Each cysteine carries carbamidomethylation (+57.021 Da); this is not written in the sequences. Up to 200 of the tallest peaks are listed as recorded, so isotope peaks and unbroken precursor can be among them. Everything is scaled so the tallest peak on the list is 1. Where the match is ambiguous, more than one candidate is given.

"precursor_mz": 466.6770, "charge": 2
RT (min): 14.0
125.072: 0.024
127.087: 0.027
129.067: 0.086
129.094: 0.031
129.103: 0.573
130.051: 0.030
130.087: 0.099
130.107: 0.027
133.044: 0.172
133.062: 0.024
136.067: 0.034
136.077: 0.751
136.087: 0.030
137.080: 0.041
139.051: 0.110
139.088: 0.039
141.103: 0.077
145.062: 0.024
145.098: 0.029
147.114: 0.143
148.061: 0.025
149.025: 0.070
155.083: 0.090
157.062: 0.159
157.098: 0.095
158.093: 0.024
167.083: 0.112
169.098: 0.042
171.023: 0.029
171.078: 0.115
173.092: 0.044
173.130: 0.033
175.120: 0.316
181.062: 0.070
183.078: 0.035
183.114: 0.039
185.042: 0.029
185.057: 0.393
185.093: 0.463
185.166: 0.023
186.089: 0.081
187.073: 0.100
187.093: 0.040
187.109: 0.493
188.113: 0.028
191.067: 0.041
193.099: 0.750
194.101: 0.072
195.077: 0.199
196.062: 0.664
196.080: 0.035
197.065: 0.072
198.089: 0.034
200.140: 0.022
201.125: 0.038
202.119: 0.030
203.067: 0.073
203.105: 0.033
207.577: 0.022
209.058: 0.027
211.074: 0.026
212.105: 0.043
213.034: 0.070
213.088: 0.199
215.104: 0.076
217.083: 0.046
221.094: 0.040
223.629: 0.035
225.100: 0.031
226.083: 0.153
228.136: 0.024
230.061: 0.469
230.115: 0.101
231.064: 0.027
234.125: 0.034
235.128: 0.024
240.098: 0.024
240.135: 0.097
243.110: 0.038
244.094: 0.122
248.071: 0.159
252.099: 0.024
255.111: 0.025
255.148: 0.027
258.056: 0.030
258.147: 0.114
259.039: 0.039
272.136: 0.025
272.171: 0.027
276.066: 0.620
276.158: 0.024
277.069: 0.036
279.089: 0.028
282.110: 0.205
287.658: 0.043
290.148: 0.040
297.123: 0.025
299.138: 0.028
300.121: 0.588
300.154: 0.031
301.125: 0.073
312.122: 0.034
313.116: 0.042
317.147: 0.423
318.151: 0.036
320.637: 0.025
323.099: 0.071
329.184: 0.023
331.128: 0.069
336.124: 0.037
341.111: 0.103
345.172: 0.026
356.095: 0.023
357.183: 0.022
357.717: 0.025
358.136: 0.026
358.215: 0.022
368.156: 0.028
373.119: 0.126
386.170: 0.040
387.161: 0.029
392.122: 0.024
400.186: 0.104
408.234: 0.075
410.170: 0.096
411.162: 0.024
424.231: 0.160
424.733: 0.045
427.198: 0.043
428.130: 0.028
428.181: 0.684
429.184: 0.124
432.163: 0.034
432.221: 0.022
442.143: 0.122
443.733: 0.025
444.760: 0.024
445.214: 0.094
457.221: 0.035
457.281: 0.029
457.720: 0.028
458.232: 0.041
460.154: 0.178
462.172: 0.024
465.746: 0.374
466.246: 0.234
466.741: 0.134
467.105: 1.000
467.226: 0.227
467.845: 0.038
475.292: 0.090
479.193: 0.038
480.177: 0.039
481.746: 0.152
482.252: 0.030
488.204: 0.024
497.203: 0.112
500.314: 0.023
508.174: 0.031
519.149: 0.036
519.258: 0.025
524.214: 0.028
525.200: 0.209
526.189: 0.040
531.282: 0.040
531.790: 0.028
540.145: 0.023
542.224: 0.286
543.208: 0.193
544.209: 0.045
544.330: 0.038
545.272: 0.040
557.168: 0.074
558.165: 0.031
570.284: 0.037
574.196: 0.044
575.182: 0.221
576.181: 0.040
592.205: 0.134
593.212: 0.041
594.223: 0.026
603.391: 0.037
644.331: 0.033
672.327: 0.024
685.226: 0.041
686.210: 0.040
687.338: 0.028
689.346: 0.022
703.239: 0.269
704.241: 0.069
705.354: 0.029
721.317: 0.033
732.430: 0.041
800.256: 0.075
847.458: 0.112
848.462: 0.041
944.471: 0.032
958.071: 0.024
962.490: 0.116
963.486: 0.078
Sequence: CDPSDQNP, probability 90%
PTMs: only the fixed ones; Monoisotopic mass: 931.3342 Da; Backbone bonds with an ion: 5 of 7; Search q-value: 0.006; Organism: Homo sapiens; Measured neutral mass: 931.339 Da
Peak labels:
276.066: b(2)
542.224: y(5)-H2O
703.239: b(6)
575.182: b(5)
213.088: y(2)-NH3
543.208: y(5)-NH3
460.154: b(4)
133.044: a(1)
248.071: a(2)
373.119: b(3)
442.143: b(4)-H2O
230.115: y(2)
800.256: b(7)-NH3
557.168: b(5)-H2O
704.241: b(6) 13C
544.209: y(5)-NH3 13C
212.105: y(2)-H2O
685.226: b(6)-H2O
686.210: b(6)-NH3
576.181: b(5) 13C
277.069: b(2) 13C
258.056: b(2)-H2O

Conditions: This sample is of Homo sapiens origin. Experimental condition: material: lens fiber cells; extract: urea-insoluble fraction. Peptides were produced with trypsin as the protease. Which instrument and fragmentation? Q Exactive and HCD.